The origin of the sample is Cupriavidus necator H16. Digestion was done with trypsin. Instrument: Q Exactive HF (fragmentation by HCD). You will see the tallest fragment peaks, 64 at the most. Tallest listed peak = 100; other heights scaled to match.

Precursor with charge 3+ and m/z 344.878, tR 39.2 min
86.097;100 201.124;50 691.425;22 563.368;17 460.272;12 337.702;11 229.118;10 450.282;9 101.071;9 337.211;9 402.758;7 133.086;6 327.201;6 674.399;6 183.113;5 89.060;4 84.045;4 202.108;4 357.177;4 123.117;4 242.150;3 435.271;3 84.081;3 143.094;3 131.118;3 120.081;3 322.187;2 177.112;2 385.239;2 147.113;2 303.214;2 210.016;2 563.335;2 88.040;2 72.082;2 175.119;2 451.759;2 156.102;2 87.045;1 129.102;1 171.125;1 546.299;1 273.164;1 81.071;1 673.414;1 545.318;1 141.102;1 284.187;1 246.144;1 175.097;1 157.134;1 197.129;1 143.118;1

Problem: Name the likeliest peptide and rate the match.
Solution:
1. LDIQLFRK | firm

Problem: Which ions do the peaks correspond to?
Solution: 84.045 is Imm-Q-NH3, 84.081 is Imm-K-NH3, 86.097 is Imm-L/I, 88.040 is Imm-D, 101.071 is Imm-Q, 120.081 is Imm-F, 129.102 is y1-H2O, 147.113 is y1, 201.124 is a2, 229.118 is b2, 242.150 is IQ internal, 303.214 is y2, 337.702 is y5-NH3²⁺, 357.177 is DIQ internal, 402.758 is y6²⁺, 450.282 is y3, 451.759 is y7-NH3²⁺, 460.272 is y7²⁺, 545.318 is QLFR internal, 563.368 is y4, 674.399 is y5-NH3, 691.425 is y5

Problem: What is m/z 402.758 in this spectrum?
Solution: The identity of the m/z 402.758 peak is y6²⁺: the last 6 residues (IQLFRK), charge 2+.

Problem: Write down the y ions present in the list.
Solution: y1, y2, y3, y4, y5, y6 and y7.

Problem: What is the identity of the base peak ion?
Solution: m/z 86.097 is due to Imm-L/I, that is, the immonium ion of leucine or isoleucine.